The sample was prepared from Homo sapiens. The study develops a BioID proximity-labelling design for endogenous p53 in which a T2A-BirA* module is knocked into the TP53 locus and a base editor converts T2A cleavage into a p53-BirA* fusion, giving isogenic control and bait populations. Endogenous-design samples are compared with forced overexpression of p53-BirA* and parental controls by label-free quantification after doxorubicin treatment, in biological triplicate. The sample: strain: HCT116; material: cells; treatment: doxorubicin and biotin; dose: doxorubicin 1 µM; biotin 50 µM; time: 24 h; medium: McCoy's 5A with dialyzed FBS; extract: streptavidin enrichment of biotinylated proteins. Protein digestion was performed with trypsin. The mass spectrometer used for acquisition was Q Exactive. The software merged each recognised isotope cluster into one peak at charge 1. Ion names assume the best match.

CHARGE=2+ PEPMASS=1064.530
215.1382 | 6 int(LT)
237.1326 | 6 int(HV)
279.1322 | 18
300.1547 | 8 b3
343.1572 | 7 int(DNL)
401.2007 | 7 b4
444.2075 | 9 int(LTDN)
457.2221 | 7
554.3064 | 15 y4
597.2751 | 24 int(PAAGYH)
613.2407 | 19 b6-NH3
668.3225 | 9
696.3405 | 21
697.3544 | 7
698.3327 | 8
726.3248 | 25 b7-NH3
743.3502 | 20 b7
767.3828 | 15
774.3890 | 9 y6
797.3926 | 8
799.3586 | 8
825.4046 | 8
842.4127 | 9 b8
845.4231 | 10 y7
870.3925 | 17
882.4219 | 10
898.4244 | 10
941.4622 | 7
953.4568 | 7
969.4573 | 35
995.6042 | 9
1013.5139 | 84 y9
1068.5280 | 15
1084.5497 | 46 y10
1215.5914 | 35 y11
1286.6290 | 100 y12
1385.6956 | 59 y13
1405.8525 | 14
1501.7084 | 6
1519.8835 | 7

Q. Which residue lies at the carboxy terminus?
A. Leucine or isoleucine, written L/I.

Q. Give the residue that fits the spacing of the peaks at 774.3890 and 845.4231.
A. Gap: 71.0341 | Match: alanine (A) | Residue mass: 71.0371

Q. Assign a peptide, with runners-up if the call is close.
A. GELTDNLVAMAPAAGYHVWL, 99%

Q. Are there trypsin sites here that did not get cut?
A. No, none.

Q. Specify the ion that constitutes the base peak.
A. The ion y12 accounts for m/z 1286.6290: the last 12 residues (AMAPAAGYHVWL), charge 1+.